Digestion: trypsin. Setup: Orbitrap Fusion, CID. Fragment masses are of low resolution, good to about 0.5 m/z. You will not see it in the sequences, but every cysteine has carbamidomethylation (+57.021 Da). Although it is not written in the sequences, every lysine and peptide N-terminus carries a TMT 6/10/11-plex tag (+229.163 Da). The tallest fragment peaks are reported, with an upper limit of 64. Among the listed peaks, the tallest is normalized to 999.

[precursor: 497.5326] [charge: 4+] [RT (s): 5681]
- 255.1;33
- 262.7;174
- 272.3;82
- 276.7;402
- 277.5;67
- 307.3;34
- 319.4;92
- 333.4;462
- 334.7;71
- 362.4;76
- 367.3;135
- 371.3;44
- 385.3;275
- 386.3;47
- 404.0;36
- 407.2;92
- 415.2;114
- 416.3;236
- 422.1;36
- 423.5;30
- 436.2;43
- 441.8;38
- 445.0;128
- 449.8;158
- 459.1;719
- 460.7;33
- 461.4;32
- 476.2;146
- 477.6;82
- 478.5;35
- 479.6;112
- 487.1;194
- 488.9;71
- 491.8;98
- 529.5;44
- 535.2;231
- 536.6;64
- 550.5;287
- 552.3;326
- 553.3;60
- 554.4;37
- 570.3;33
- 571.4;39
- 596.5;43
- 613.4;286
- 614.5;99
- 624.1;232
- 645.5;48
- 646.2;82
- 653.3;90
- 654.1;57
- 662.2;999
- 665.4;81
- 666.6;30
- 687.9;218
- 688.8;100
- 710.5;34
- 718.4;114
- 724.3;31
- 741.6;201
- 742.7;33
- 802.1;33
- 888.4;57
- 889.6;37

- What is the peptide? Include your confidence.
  {"AGGHLPTHVFQLDLPR": "firm"}

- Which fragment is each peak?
  272.3 (y(2)); 276.7 (b(4)^2); 333.4 (b(5)^2); 367.3 (y(3)-H2O or b(9)^3); 385.3 (y(3)); 386.3 (y(3) M+1); 415.2 (b(3)); 445.0 (y(7)^2); 459.1 (b(11)^3); 479.6 (y(12)^3); 491.8 (b(8)-H2O^2); 550.5 (b(9)^2); 552.3 (b(4)); 553.3 (b(4) M+1); 613.4 (y(5)); 614.5 (y(5) M+1); 624.1 (b(10)^2); 662.2 (y(11)^2); 665.4 (b(5)); 687.9 (b(11)^2); 718.4 (y(12)^2); 741.6 (y(6)); 742.7 (y(6) M+1); 802.1 (b(13)^2)

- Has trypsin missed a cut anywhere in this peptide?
  There are none.